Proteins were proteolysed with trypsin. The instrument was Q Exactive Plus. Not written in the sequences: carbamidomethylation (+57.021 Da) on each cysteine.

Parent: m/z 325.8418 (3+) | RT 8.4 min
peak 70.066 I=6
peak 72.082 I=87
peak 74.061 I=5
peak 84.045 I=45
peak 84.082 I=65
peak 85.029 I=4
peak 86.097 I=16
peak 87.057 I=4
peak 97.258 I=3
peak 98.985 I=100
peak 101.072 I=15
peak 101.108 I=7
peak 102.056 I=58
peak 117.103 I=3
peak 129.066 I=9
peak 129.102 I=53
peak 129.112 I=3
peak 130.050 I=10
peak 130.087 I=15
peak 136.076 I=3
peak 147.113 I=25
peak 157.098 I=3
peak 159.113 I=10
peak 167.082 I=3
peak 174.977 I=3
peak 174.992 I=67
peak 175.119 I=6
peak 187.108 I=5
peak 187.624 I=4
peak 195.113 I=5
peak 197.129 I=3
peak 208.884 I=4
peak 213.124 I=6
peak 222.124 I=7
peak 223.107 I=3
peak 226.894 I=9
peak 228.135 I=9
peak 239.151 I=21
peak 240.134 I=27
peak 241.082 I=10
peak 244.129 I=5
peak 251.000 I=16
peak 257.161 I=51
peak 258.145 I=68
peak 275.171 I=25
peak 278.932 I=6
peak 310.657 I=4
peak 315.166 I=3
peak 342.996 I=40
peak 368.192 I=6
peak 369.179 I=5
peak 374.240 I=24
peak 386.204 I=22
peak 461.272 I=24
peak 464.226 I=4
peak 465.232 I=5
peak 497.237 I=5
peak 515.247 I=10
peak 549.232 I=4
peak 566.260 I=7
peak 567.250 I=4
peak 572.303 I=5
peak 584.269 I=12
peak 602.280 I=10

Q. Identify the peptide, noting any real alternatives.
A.
1. KQEESVQK	near certain, 99%

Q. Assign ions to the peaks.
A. imm(V) 72.082, y2-NH3 258.145, imm(K-NH3) 84.082, imm(E) 102.056, y1-H2O 129.102, b2 257.161, imm(E-H2O) 84.045, b2-NH3 240.134, y1 147.113, y2 275.171, y3 374.240, y4 461.272, b3 386.204, b2-H2O 239.151, y1-NH3 130.087, imm(Q) 101.072, b5-H2O 584.269, internal SV-CO 159.113, b5 602.280, b4 515.247, internal VQ 228.135, a1 101.108, b3-H2O 368.192, y1^2 74.061, internal SV 187.108, y5-H2O 572.303, b3-NH3 369.179, b4-H2O 497.237, y3^2 187.624, internal SVQ 315.166

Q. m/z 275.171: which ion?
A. The signal at m/z 275.171 corresponds to y2, namely the last 2 residues (QK), charge 1+.

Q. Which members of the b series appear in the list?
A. b2, b3, b4 and b5.